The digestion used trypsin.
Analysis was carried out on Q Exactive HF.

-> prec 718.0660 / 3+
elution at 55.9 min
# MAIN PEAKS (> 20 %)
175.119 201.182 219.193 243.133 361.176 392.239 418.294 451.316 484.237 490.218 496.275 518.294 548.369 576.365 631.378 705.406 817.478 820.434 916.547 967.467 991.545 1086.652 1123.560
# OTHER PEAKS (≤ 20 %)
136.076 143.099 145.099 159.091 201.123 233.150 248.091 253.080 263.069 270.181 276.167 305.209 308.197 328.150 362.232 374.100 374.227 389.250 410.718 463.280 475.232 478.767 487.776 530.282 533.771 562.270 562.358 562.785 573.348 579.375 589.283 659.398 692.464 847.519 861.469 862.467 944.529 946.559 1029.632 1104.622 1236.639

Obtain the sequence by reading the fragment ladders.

The neutral mass of the precursor (m/z 718.0660, 3+) is 2151.176 Da.

For the y series, read from the C-terminus and start from water plus a proton (19.018):
y1 175.119: +156.101 = R
y2 276.167: +101.048 = T
y3 389.250: +113.083 = L/I
y4 518.294: +129.044 = E
y5 631.378: +113.084 = L/I
y7 817.478: +186.100 = a mass that would fit S + V
y8 916.547: +99.069 = V
y9 1029.632: +113.085 = L/I
y10 1086.652: +57.020 = G
From the final y ion to the whole peptide (MH+): 1065.53 = a gap (residues unknown)

b series (read from the N-terminus; start 1.007, a proton):
b1 362.232: +361.225 = G with the terminal +304.21
b2 463.280: +101.048 = T
b3 576.365: +113.085 = L/I
b4 705.406: +129.041 = E
b5 820.434: +115.028 = D
b6 967.467: +147.033 = M(+15.99)
b ion 1123.560: +156.093 = a mass that would fit R, or G + V
b ion 1236.639: +113.079 = L/I

From b 967.467, y 1086.652 and the neutral mass: 99.07 = V

Together the steps give [+304.2054]-GTLEDM[+15.9949]VGLV<186.100>LELTR, with each open stretch written as its mass. L stands for leucine or isoleucine, which have the same mass.

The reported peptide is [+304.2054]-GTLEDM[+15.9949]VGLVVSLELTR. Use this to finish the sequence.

The gap of 186.100 is VS, calculated 186.100.
Peptide mass: 2151.176 Da (calculated).

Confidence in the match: confident, 99%
Labelled peaks: 175.12 is y1 | 276.17 is y2 | 389.25 is y3 | 518.29 is y4 | 631.38 is y5 | 817.48 is y7 | 916.55 is y8 | 1029.63 is y9 | 1086.65 is y10 | 362.23 is b1 | 463.28 is b2 | 576.37 is b3 | 705.41 is b4 | 820.43 is b5 | 967.47 is b6 | 1123.56 is b8 | 1236.64 is b9 | 548.37 is a3 | 201.12 is internal SL | 243.13 is internal LE | 263.07 is internal DM[+15.9949] | 270.18 is internal VGL